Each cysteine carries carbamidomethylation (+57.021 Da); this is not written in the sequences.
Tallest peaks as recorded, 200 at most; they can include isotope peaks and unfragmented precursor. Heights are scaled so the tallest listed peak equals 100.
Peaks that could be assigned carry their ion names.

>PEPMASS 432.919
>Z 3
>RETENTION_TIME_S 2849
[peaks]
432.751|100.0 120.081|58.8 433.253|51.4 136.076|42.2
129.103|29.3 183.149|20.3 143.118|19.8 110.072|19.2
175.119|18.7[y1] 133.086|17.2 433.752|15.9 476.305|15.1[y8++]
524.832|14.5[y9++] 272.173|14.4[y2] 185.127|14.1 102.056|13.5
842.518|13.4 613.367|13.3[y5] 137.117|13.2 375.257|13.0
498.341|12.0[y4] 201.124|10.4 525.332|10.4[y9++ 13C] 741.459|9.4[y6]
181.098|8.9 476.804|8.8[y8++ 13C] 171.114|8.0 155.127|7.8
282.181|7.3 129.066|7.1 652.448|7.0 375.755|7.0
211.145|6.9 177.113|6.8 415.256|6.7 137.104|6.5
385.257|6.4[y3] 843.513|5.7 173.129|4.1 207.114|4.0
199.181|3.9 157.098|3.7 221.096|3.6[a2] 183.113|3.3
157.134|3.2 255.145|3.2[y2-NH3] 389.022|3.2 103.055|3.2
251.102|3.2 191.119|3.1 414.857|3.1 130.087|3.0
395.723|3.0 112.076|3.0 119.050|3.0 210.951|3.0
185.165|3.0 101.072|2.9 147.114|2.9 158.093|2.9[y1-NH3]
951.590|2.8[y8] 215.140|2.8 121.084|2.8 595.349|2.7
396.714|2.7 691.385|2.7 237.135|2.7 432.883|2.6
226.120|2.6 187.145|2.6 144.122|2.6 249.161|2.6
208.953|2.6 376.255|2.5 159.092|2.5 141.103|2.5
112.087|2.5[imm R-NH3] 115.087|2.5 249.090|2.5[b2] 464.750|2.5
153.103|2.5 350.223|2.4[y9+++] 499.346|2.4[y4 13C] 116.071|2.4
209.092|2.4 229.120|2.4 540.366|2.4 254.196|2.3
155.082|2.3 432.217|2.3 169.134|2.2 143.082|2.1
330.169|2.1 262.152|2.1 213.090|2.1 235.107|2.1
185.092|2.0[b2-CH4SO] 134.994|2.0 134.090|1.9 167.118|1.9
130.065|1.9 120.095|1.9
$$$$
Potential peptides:
#1 M[Oxidation]TPPIKDLLPR | 99%
Modifications: oxidation on M1 | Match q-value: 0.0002

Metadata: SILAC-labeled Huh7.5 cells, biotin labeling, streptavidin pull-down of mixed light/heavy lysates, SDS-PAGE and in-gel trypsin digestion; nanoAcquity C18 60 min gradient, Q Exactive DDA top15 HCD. Conditions of this sample: organism: Homo sapiens; hepatitis C virus; strain: Huh7.5; material: cell lysate streptavidin pull-down; extract: biotinylated proteins, streptavidin enrichment, in-gel trypsin digest. Proteins were proteolysed with trypsin. Acquisition: HCD on Q Exactive.